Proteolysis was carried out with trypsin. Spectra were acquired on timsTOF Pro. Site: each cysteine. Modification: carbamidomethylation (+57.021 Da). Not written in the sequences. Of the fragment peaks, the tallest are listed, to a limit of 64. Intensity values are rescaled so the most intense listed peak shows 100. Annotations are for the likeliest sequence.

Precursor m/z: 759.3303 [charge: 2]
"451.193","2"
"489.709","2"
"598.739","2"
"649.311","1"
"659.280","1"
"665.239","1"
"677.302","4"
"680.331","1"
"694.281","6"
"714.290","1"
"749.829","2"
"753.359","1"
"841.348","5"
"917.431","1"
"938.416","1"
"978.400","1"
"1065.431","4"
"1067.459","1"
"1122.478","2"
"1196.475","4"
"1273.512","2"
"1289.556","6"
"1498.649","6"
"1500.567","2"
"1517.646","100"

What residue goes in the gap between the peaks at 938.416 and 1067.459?
Observed difference: 129.043. Matching residue: glutamate (E). Residue mass: 129.043.

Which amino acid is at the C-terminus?
Lysine, i.e. K.

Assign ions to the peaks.
mz,ion
451.19,y4
489.71,y9++
598.74,y11++
649.31,a6
659.28,b6-H2O
677.30,b6
694.28,y7
841.35,y8
938.42,b9
978.40,y9
1065.43,y10
1067.46,b10
1196.48,y11
1517.65,precursor

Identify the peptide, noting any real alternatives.
[-17.0265]-QPIMSHFGGEGCSK
Confidence: confident, 99%

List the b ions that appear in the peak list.
b6, b9 and b10.